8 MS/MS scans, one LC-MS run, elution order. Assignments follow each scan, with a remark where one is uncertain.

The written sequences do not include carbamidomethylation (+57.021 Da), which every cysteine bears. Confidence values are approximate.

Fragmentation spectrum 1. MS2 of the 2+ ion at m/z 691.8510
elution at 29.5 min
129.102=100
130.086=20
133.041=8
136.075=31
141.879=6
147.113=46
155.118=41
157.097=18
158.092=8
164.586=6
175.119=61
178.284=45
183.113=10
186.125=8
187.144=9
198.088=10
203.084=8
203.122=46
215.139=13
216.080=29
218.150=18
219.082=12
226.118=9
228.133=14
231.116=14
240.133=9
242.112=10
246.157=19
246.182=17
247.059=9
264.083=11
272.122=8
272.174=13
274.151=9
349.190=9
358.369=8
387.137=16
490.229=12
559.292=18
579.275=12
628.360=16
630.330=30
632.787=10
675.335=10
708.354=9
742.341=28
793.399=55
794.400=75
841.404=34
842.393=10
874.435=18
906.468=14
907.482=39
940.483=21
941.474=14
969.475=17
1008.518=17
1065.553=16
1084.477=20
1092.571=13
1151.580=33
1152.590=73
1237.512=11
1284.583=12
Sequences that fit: {"VMSGTIYAGQQAR isolated at M+1": "99%"}
Formula: C58H96N18O19S
Observed mass: 1381.687 Da (M+1 peak)
Matched peaks:
129.102=100 [?]
130.086=20 [?]
133.041=8 [?]
136.075=31 [imm. Y]
141.879=6 [?]
147.113=46 [?]
155.118=41 [?]
157.097=18 [?]
158.092=8 [y1-NH3]
164.586=6 [?]
175.119=61 [y1]
178.284=45 [?]
183.113=10 [?]
186.125=8 [?]
187.144=9 [?]
198.088=10 [?]
203.084=8 [?]
203.122=46 [a2]
215.139=13 [?]
216.080=29 [?]
218.150=18 [?]
219.082=12 [?]
226.118=9 [?]
228.133=14 [?]
231.116=14 [b2]
240.133=9 [?]
242.112=10 [?]
246.157=19 [y2]
246.182=17 [?]
247.059=9 [?]
264.083=11 [?]
272.122=8 [?]
272.174=13 [?]
274.151=9 [?]
349.190=9 [?]
358.369=8 [?]
387.137=16 [?]
490.229=12 [?]
559.292=18 [y5]
579.275=12 [?]
628.360=16 [?]
630.330=30 [y6]
632.787=10 [?]
675.335=10 [?]
708.354=9 [?]
742.341=28 [?]
793.399=55 [y7]
794.400=75 [y7 iso1]
841.404=34 [?]
842.393=10 [?]
874.435=18 [?]
906.468=14 [y8]
907.482=39 [?]
940.483=21 [?]
941.474=14 [?]
969.475=17 [?]
1008.518=17 [?]
1065.553=16 [?]
1084.477=20 [?]
1092.571=13 [?]
1151.580=33 [y11]
1152.590=73 [y11 iso1]
1237.512=11 [?]
1284.583=12 [?]

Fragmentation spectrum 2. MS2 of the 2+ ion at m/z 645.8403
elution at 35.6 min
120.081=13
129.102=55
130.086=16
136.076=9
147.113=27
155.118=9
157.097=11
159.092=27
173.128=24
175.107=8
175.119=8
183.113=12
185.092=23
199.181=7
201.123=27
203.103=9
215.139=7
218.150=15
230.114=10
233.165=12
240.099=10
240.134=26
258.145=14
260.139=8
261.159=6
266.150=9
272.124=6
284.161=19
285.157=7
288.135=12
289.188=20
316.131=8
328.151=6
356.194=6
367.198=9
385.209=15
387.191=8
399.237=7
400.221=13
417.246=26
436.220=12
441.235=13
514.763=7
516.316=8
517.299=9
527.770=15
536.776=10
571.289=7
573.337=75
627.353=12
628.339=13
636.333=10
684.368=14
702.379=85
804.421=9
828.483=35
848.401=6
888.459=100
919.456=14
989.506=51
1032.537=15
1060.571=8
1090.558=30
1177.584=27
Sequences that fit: {"LSTGTSRWPSAK": "30%", "QTTMPTEIIQK isolated at M+1": "30%"}
The evidence is split between these peptides.
Observed mass: 1289.666 Da
Matched peaks (first sequence):
120.081=13 [?]
129.102=55 [y1-H2O]
130.086=16 [y1-NH3]
136.076=9 [?]
147.113=27 [y1]
155.118=9 [?]
157.097=11 [?]
159.092=27 [imm. W]
173.128=24 [a2]
175.107=8 [?]
175.119=8 [?]
183.113=12 [b2-H2O]
185.092=23 [?]
199.181=7 [?]
201.123=27 [b2]
203.103=9 [?]
215.139=7 [?]
218.150=15 [y2]
230.114=10 [?]
233.165=12 [?]
240.099=10 [?]
240.134=26 [?]
258.145=14 [?]
260.139=8 [?]
261.159=6 [?]
266.150=9 [?]
272.124=6 [?]
284.161=19 [b3-H2O]
285.157=7 [?]
288.135=12 [?]
289.188=20 [?]
316.131=8 [?]
328.151=6 [?]
356.194=6 [?]
367.198=9 [?]
385.209=15 [y4-NH3]
387.191=8 [?]
399.237=7 [?]
400.221=13 [?]
417.246=26 [?]
436.220=12 [b8-H2O++]
441.235=13 [?]
514.763=7 [?]
516.316=8 [?]
517.299=9 [?]
527.770=15 [?]
536.776=10 [y10-H2O++]
571.289=7 [y5-NH3]
573.337=75 [?]
627.353=12 [?]
628.339=13 [?]
636.333=10 [?]
684.368=14 [?]
702.379=85 [?]
804.421=9 [?]
828.483=35 [?]
848.401=6 [?]
888.459=100 [?]
919.456=14 [?]
989.506=51 [y9]
1032.537=15 [?]
1060.571=8 [?]
1090.558=30 [y10]
1177.584=27 [y11]

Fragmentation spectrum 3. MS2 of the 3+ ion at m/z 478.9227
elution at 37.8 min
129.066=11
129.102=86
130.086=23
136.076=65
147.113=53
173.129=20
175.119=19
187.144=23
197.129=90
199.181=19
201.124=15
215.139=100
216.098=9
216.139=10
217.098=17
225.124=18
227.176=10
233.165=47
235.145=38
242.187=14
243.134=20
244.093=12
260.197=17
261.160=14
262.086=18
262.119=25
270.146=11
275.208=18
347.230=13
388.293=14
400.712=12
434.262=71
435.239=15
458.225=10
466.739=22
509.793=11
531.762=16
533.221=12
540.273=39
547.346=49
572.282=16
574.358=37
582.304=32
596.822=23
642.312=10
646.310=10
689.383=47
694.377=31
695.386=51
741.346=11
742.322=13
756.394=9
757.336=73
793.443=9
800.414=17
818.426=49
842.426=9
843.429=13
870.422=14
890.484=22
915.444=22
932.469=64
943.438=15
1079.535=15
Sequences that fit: {"Q[+0.9840]LLFNEDGELKK": "90%"}
Formula: C64H103N15O22
Observed mass: 1433.746 Da
Matched peaks:
129.066=11 [?]
129.102=86 [y1-H2O]
130.086=23 [y1-NH3]
136.076=65 [?]
147.113=53 [y1]
173.129=20 [?]
175.119=19 [?]
187.144=23 [?]
197.129=90 [?]
199.181=19 [?]
201.124=15 [?]
215.139=100 [a2]
216.098=9 [?]
216.139=10 [?]
217.098=17 [?]
225.124=18 [b2-H2O]
227.176=10 [?]
233.165=47 [?]
235.145=38 [?]
242.187=14 [?]
243.134=20 [b2]
244.093=12 [?]
260.197=17 [?]
261.160=14 [?]
262.086=18 [?]
262.119=25 [?]
270.146=11 [?]
275.208=18 [y2]
347.230=13 [?]
388.293=14 [y3]
400.712=12 [y7-H2O++]
434.262=71 [?]
435.239=15 [?]
458.225=10 [y8-NH3++]
466.739=22 [y8++]
509.793=11 [?]
531.762=16 [y9-NH3++]
533.221=12 [?]
540.273=39 [y9++]
547.346=49 [?]
572.282=16 [?]
574.358=37 [y5]
582.304=32 [?]
596.822=23 [?]
642.312=10 [?]
646.310=10 [?]
689.383=47 [y6]
694.377=31 [?]
695.386=51 [?]
741.346=11 [?]
742.322=13 [?]
756.394=9 [?]
757.336=73 [?]
793.443=9 [?]
800.414=17 [y7-H2O]
818.426=49 [y7]
842.426=9 [?]
843.429=13 [?]
870.422=14 [?]
890.484=22 [?]
915.444=22 [y8-NH3]
932.469=64 [y8]
943.438=15 [?]
1079.535=15 [y9]

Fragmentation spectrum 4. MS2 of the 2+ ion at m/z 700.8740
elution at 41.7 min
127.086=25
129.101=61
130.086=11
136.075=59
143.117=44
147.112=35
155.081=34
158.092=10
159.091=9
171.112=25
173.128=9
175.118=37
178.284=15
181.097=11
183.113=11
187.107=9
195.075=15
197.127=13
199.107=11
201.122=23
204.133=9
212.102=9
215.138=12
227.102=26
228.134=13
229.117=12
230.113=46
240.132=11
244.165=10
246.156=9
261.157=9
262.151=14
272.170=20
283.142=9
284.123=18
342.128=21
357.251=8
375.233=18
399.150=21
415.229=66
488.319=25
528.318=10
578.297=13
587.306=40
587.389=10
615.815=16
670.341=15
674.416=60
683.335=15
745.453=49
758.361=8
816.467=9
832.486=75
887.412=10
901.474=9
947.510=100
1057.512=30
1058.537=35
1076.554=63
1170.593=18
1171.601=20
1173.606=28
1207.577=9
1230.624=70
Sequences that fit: {"AVGPEDSASVILSR": "99%"}
Formula: C59H101N17O22
Observed mass: 1399.733 Da
Matched peaks:
127.086=25 [int GP-CO]
129.101=61 [?]
130.086=11 [?]
136.075=59 [?]
143.117=44 [a2]
147.112=35 [?]
155.081=34 [int GP]
158.092=10 [y1-NH3]
159.091=9 [?]
171.112=25 [b2]
173.128=9 [int LS-CO]
175.118=37 [y1]
178.284=15 [?]
181.097=11 [?]
183.113=11 [int LS-H2O]
187.107=9 [int SV]
195.075=15 [?]
197.127=13 [?]
199.107=11 [int PE-CO]
201.122=23 [int LS]
204.133=9 [?]
212.102=9 [?]
215.138=12 [?]
227.102=26 [int PE]
228.134=13 [b3]
229.117=12 [?]
230.113=46 [?]
240.132=11 [?]
244.165=10 [?]
246.156=9 [?]
261.157=9 [?]
262.151=14 [y2]
272.170=20 [?]
283.142=9 [?]
284.123=18 [int GPE]
342.128=21 [int PED]
357.251=8 [?]
375.233=18 [y3]
399.150=21 [int GPED]
415.229=66 [?]
488.319=25 [y4]
528.318=10 [?]
578.297=13 [y11-H2O++]
587.306=40 [y11++]
587.389=10 [y5]
615.815=16 [y12++]
670.341=15 [?]
674.416=60 [y6]
683.335=15 [?]
745.453=49 [y7]
758.361=8 [?]
816.467=9 [?]
832.486=75 [y8]
887.412=10 [?]
901.474=9 [?]
947.510=100 [y9]
1057.512=30 [?]
1058.537=35 [y10-H2O]
1076.554=63 [y10]
1170.593=18 [?]
1171.601=20 [?]
1173.606=28 [y11]
1207.577=9 [?]
1230.624=70 [y12]

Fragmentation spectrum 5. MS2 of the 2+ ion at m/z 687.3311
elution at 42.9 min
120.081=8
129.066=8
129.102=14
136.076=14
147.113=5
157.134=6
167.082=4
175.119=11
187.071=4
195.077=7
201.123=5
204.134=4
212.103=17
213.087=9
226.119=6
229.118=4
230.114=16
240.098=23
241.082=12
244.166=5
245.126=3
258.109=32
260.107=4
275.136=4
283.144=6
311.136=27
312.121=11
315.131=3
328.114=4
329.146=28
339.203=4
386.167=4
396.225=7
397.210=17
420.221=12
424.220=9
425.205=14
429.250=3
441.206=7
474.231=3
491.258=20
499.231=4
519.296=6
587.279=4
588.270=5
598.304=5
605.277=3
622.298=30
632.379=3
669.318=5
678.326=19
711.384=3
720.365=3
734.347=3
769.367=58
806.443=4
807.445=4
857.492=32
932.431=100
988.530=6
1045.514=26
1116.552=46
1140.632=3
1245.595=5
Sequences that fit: no reliable match
Observed mass: 1372.648 Da

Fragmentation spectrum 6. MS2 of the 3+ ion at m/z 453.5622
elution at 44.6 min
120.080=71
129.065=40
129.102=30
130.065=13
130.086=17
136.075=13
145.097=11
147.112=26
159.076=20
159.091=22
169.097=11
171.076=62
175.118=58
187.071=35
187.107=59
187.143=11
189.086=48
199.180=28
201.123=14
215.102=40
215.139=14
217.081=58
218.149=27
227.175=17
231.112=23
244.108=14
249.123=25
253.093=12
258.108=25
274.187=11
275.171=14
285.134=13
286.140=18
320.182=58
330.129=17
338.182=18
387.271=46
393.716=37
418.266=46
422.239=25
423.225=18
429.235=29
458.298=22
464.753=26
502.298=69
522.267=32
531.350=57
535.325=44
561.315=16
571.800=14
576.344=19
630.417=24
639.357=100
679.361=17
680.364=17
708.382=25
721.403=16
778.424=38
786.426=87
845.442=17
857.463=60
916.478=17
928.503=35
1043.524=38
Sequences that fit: {"TN[+0.9840]VDAAFHN[+0.9840]LVR": "95%"}
Formula: C59H91N17O20
Observed mass: 1357.665 Da
Matched peaks:
120.080=71 [imm. F]
129.065=40 [?]
129.102=30 [?]
130.065=13 [?]
130.086=17 [?]
136.075=13 [?]
145.097=11 [?]
147.112=26 [?]
159.076=20 [int DA-CO]
159.091=22 [?]
169.097=11 [?]
171.076=62 [?]
175.118=58 [y1]
187.071=35 [int DA]
187.107=59 [int N[+0.9840]V-CO]
187.143=11 [?]
189.086=48 [a2]
199.180=28 [?]
201.123=14 [?]
215.102=40 [int N[+0.9840]V]
215.139=14 [?]
217.081=58 [b2]
218.149=27 [?]
227.175=17 [?]
231.112=23 [?]
244.108=14 [?]
249.123=25 [?]
253.093=12 [int HN[+0.9840]]
258.108=25 [int DAA]
274.187=11 [y2]
275.171=14 [?]
285.134=13 [int FH]
286.140=18 [int VDA]
320.182=58 [y5++]
330.129=17 [int N[+0.9840]VD]
338.182=18 [?]
387.271=46 [y3]
393.716=37 [y6++]
418.266=46 [?]
422.239=25 [?]
423.225=18 [?]
429.235=29 [y7++]
458.298=22 [?]
464.753=26 [y8++]
502.298=69 [y4]
522.267=32 [y9++]
531.350=57 [?]
535.325=44 [?]
561.315=16 [?]
571.800=14 [y10++]
576.344=19 [?]
630.417=24 [?]
639.357=100 [y5]
679.361=17 [?]
680.364=17 [?]
708.382=25 [?]
721.403=16 [?]
778.424=38 [?]
786.426=87 [y6]
845.442=17 [?]
857.463=60 [y7]
916.478=17 [?]
928.503=35 [y8]
1043.524=38 [y9]

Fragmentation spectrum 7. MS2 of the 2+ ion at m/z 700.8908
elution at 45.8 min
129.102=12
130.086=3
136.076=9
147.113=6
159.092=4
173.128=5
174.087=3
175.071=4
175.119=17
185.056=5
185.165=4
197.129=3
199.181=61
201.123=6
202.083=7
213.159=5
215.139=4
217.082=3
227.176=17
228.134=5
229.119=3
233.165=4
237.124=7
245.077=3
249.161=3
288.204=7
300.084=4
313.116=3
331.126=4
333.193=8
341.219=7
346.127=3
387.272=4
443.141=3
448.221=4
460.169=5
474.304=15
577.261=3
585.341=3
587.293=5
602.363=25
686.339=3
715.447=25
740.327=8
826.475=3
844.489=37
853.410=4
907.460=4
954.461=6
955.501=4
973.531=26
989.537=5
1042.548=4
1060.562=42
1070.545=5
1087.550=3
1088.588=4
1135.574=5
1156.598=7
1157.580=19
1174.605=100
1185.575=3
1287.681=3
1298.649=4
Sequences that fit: {"LINSEEIQSVIR": "99%"}
Formula: C60H105N17O21
Observed mass: 1399.767 Da
Matched peaks:
129.102=12 [?]
130.086=3 [?]
136.076=9 [?]
147.113=6 [?]
159.092=4 [?]
173.128=5 [?]
174.087=3 [int NS-CO]
175.071=4 [?]
175.119=17 [y1]
185.056=5 [?]
185.165=4 [int VI-CO]
197.129=3 [?]
199.181=61 [a2]
201.123=6 [?]
202.083=7 [int NS]
213.159=5 [int VI]
215.139=4 [?]
217.082=3 [int SE]
227.176=17 [b2]
228.134=5 [int IN]
229.119=3 [?]
233.165=4 [?]
237.124=7 [?]
245.077=3 [?]
249.161=3 [?]
288.204=7 [y2]
300.084=4 [?]
313.116=3 [int NSE-H2O]
331.126=4 [int NSE]
333.193=8 [?]
341.219=7 [b3]
346.127=3 [int SEE]
387.272=4 [y3]
443.141=3 [?]
448.221=4 [?]
460.169=5 [int NSEE]
474.304=15 [y4]
577.261=3 [?]
585.341=3 [y5-NH3]
587.293=5 [?]
602.363=25 [y5]
686.339=3 [b6]
715.447=25 [y6]
740.327=8 [?]
826.475=3 [y7-H2O]
844.489=37 [y7]
853.410=4 [?]
907.460=4 [?]
954.461=6 [?]
955.501=4 [?]
973.531=26 [y8]
989.537=5 [?]
1042.548=4 [y9-H2O]
1060.562=42 [y9]
1070.545=5 [?]
1087.550=3 [?]
1088.588=4 [?]
1135.574=5 [?]
1156.598=7 [y10-H2O]
1157.580=19 [y10-NH3]
1174.605=100 [y10]
1185.575=3 [?]
1287.681=3 [y11]
1298.649=4 [?]

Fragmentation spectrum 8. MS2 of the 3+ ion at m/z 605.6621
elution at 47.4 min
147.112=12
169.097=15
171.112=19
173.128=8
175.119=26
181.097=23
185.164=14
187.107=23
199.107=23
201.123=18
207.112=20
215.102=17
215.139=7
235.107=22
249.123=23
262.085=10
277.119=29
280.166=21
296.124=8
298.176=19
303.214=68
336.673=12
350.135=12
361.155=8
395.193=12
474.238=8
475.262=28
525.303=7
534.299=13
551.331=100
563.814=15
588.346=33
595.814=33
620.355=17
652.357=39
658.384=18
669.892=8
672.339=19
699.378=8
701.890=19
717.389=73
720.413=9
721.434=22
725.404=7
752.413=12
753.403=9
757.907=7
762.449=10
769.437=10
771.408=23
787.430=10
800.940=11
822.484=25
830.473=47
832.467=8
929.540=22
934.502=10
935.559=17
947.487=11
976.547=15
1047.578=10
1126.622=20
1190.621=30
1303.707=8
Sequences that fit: {"IDPSVIGGM[+15.9949]VVE[+14.0157]IGDKR": "30%"}
Observed mass: 1813.964 Da
Matched peaks:
147.112=12 [?]
169.097=15 [?]
171.112=19 [?]
173.128=8 [?]
175.119=26 [y1]
181.097=23 [?]
185.164=14 [?]
187.107=23 [?]
199.107=23 [?]
201.123=18 [a2]
207.112=20 [?]
215.102=17 [?]
215.139=7 [?]
235.107=22 [?]
249.123=23 [?]
262.085=10 [int GGM[+15.9949]]
277.119=29 [?]
280.166=21 [?]
296.124=8 [?]
298.176=19 [a3]
303.214=68 [y2]
336.673=12 [?]
350.135=12 [?]
361.155=8 [int GGM[+15.9949]V]
395.193=12 [b4-H2O]
474.238=8 [?]
475.262=28 [y4]
525.303=7 [?]
534.299=13 [?]
551.331=100 [?]
563.814=15 [y11-CH4SO++]
588.346=33 [y5]
595.814=33 [y11++]
620.355=17 [y12-CH4SO++]
652.357=39 [y12++]
658.384=18 [?]
669.892=8 [y13-CH4SO++]
672.339=19 [?]
699.378=8 [?]
701.890=19 [y13++]
717.389=73 [?]
720.413=9 [?]
721.434=22 [?]
725.404=7 [?]
752.413=12 [?]
753.403=9 [?]
757.907=7 [?]
762.449=10 [?]
769.437=10 [?]
771.408=23 [?]
787.430=10 [?]
800.940=11 [?]
822.484=25 [?]
830.473=47 [y7]
832.467=8 [?]
929.540=22 [y8]
934.502=10 [?]
935.559=17 [?]
947.487=11 [?]
976.547=15 [?]
1047.578=10 [?]
1126.622=20 [y11-CH4SO]
1190.621=30 [y11]
1303.707=8 [y12]

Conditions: Digestion: trypsin. Mass spectrometer: Orbitrap Fusion Lumos.